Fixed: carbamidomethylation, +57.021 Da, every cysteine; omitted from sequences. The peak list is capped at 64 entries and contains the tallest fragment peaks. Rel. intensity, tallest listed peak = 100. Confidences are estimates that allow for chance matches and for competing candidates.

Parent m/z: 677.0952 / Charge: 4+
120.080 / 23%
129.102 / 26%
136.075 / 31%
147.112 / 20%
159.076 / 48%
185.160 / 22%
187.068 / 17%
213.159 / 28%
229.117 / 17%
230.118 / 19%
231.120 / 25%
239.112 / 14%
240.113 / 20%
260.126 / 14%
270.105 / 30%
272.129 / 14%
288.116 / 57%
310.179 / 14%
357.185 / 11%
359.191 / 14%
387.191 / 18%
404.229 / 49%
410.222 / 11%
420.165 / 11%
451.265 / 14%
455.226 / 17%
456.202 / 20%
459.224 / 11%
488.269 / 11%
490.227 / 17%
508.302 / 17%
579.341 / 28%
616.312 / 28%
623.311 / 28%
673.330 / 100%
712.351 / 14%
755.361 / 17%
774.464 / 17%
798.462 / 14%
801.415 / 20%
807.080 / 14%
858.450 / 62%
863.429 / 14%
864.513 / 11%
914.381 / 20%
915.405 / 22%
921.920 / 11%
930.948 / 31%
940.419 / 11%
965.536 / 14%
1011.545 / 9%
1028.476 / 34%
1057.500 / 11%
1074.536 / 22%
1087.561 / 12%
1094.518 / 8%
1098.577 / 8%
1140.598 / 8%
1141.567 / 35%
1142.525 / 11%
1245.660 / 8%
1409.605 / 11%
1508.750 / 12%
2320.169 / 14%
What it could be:
- TGEVAFIKHTIVGDYTDGKGPDWAK (90%)
PTMs: none | Elemental formula: C123H185N31O38 | Cleavages seen: 11 of 24 | Observed mass: 2704.352 Da
Labelled peaks:
immonium F: 120.080
y1-H2O: 129.102
immonium Y: 136.075
y1: 147.112
b2: 159.076
internal-IV: 213.159
internal-EV: 229.117
internal-HT: 239.112
a3: 260.126
b3-H2O: 270.105
b3: 288.116
a4: 359.191
b4: 387.191
y3: 404.229
internal-HTIV: 451.265
y5: 616.312
y6: 673.330
y7: 801.415
y8: 858.450
y17-NH3++: 921.920
b9-H2O: 965.536
y10-NH3: 1057.500
y10: 1074.536
y13: 1409.605

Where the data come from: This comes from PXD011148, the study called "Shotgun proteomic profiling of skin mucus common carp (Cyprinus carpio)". The sample was sourced from Cyprinus carpio. Experimental condition: material: skin mucus; treatment: Ichthyophthirius multifiliis exposure by cohabitation; time: 1 day post-exposure; group: exposed 1 day. Protease used: trypsin. Instrument used: TripleTOF 5600.